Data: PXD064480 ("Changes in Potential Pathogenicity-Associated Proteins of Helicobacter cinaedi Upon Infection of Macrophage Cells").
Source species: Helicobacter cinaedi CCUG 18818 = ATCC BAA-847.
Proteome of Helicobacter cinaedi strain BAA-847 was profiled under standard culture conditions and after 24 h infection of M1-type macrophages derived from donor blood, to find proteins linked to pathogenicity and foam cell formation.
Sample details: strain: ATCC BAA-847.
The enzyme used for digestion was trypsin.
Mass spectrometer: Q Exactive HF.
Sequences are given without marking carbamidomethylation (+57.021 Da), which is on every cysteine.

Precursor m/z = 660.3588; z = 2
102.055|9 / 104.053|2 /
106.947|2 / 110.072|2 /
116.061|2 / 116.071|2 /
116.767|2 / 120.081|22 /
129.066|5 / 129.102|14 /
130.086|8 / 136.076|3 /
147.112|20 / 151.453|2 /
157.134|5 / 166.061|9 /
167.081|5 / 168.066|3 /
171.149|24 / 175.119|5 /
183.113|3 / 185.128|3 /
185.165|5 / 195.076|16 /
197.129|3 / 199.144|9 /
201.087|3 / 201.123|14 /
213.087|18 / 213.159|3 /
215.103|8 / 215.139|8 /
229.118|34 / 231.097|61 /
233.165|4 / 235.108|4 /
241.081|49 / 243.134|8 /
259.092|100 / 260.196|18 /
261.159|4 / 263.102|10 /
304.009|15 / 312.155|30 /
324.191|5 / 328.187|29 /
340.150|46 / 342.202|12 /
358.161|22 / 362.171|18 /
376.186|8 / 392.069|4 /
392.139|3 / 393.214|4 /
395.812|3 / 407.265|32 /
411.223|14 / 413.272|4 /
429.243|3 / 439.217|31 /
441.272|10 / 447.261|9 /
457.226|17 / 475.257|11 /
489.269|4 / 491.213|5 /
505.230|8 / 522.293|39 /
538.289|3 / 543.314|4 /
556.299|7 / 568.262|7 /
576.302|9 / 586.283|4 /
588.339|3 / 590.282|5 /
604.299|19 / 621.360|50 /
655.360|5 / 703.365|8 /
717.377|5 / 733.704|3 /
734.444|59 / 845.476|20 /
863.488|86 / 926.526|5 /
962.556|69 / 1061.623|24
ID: EEVVEIVDFLK
P(correct): 0.99
Elemental formula: C61H98N12O20; Monoisotopic mass: 1318.7020 Da; Explained intensity: 79%; Bond coverage: 9 of 10; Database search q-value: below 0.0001; Source protein: ATP-dependent zinc metalloprotease FtsH (ftsH_2, A0AAI8ML69); Location: 181-191; Precursor neutral mass: 1318.703 Da
Explained peaks:
  102.055 a1+
  120.081 imm F
  129.102 y1-H2O+
  130.086 y1-NH3+
  147.112 y1+
  171.149 internal VV-CO
  185.165 internal IV-CO
  199.144 internal VV
  201.123 internal EV-CO
  213.159 internal IV
  215.103 internal VD
  215.139 internal EI-CO
  229.118 internal EV
  231.097 a2+
  233.165 internal FL-CO
  235.108 internal DF-CO
  241.081 b2-H2O+
  243.134 internal EI
  259.092 b2+
  260.196 y2+
  261.159 internal FL
  263.102 internal DF
  324.191 internal VEI-H2O
  328.187 internal EVV
  340.150 b3-H2O+
  342.202 internal VEI
  358.161 b3+
  362.171 internal VDF
  376.186 internal DFL
  407.265 y3+
  439.217 b4-H2O+
  441.272 internal VVEI
  457.226 b4+
  475.257 internal IVDF
  522.293 y4+
  568.262 b5-H2O+
  621.360 y5+
  734.444 y6+
  845.476 y7-H2O+
  863.488 y7+
  962.556 y8+
  1061.623 y9+